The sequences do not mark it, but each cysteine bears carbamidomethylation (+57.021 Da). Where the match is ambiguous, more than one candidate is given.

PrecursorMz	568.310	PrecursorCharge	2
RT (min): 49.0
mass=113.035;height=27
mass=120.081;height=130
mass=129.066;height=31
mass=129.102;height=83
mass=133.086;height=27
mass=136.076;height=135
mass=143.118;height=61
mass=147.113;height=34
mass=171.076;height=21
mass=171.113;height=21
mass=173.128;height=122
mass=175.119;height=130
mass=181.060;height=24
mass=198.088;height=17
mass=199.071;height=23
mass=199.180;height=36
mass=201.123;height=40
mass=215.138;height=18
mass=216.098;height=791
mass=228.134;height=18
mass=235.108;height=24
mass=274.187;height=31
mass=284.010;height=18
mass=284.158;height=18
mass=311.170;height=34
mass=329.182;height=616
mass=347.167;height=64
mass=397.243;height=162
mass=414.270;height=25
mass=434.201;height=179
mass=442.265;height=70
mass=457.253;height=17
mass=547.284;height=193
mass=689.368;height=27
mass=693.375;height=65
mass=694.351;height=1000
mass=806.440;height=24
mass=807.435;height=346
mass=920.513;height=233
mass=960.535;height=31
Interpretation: TNLIFLSGN[Deamidated]R, 99%
PTMs: deamidation on N9 | Elemental formula: C50H82N14O16 | Intensity explained: 81% | Backbone bonds with an ion: 7 of 9 | Source protein: Alanyl-tRNA editing protein Aarsd1 (AARSD1, Q9BTE6) | Taxon: Homo sapiens | Order not shown by the fragments: T1-N2, G8-N9
Assignments:
175.119	y1
347.167	y3
434.201	y4
547.284	y5
694.351	y6
807.435	y7
920.513	y8
216.098	b2
329.182	b3
442.265	b4
198.088	b2-18
199.071	b2-17
311.170	b3-18
414.270	a4
173.128	internal LS-28
201.123	internal LS
228.134	internal NL
120.081	F immonium

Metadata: Sample origin: Homo sapiens. Digest: trypsin. Fragmented using HCD.